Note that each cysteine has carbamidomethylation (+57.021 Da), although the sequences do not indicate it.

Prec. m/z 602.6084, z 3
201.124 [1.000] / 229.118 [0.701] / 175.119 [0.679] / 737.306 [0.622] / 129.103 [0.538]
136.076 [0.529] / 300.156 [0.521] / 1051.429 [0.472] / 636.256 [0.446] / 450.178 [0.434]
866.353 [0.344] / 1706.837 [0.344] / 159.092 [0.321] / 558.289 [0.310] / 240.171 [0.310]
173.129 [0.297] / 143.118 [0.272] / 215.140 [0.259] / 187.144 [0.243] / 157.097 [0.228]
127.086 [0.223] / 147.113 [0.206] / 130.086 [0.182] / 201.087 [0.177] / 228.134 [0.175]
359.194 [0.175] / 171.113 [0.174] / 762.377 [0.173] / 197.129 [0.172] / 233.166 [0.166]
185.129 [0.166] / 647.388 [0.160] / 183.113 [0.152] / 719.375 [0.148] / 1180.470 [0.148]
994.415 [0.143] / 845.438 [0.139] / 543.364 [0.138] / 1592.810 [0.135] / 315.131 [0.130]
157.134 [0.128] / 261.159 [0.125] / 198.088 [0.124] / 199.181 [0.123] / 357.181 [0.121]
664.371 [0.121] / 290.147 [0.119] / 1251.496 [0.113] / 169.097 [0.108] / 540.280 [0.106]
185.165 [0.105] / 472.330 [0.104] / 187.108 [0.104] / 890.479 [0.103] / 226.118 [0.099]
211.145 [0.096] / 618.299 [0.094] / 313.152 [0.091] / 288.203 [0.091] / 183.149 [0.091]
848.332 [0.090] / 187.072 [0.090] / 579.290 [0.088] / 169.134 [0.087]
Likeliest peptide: DLAVGVAEGGAETWCDR, probability 0.99
Modified residues: only the fixed ones
Molecular formula: C75H116N22O28S
Precursor error: -0.9 ppm
Bonds covered: 12 of 16
Neutral mass: 1804.803 Da
Order taken from the database: D1-L2, V4-V6, G10-A11
Fragment annotation:
mz,ion
201.124,a2
229.118,b2
175.119,y1
737.306,y5
129.103,VG-CO internal
300.156,b3
1051.429,y9
636.256,y4
450.178,y3
866.353,y6
159.092,W immonium
143.118,AV-CO internal
157.097,VG internal
201.087,AE internal
228.134,AVG internal
171.113,AV internal
185.129,LA internal
1180.470,y10
994.415,y8
315.131,AEGG internal
157.134,LA-CO internal
357.181,GVAE internal
290.147,y2
1251.496,y11
848.332,y6-H2O
187.072,EG internal

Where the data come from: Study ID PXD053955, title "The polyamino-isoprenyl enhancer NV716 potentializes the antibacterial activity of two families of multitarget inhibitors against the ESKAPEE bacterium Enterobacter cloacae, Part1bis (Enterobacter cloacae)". The sample was obtained from Enterobacter cloacae. Sample conditions: strain: ATCC 23355; material: cell lysate; extract: streptavidin enrichment of click-labelled proteins. The digestion used trypsin. Acquisition instrument: Q Exactive Plus. Fragment m/z values are singly charged equivalents where a charge could be assigned, and as recorded otherwise.